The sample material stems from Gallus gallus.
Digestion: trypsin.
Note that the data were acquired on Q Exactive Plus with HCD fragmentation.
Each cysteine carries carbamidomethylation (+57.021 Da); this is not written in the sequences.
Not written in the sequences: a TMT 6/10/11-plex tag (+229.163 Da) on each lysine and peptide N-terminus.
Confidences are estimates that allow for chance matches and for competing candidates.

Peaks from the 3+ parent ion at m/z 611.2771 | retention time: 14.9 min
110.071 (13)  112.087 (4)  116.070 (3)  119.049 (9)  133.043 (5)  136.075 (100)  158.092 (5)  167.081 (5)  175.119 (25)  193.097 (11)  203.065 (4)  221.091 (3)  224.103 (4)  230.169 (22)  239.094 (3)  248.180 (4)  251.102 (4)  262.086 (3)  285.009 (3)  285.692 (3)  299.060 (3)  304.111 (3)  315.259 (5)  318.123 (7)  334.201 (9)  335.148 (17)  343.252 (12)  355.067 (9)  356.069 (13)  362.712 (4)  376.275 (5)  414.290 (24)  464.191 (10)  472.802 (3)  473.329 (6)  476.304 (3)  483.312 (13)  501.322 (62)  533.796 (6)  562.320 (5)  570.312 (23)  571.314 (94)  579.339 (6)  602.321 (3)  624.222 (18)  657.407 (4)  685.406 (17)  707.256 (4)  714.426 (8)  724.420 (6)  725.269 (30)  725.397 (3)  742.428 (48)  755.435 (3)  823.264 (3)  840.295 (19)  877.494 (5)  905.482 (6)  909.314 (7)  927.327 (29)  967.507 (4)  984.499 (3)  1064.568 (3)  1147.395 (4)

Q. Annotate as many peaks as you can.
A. 175.119 is y1+ +R; 335.148 is y2+ +C; 464.191 is y3+ +E; 624.222 is y4+ +C; 725.269 is y5+ +T; 840.295 is y6+ +D; 927.327 is y7+ +S; 343.252 is b1+ +L; 414.290 is b2+ +A; 501.322 is b3+ +S; 685.406 is b5+ +PS; 742.428 is b6+ +G; 905.482 is b7+ +Y; 158.092 is y1-NH3+; 318.123 is y2-NH3+; 707.256 is y5-H2O+; 823.264 is y6-NH3+; 909.314 is y7-H2O+; 483.312 is b3-H2O+; 724.420 is b6-H2O+; 315.259 is a1+; 473.329 is a3+; 657.407 is a5+; 877.494 is a7+; 193.097 is int. GY-CO; 203.065 is int. SD; 221.091 is int. GY; 251.102 is int. YS; 262.086 is int. TC; 304.111 is int. SDT; 112.087 is imm R-NH3; 133.043 is imm C(cam); 136.075 is imm Y; 230.169 is cleaved tag

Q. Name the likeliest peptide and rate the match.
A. LASPSGYSDTCECR, probability 0.99

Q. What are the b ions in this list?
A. b1, b2, b3, b5, b6 and b7.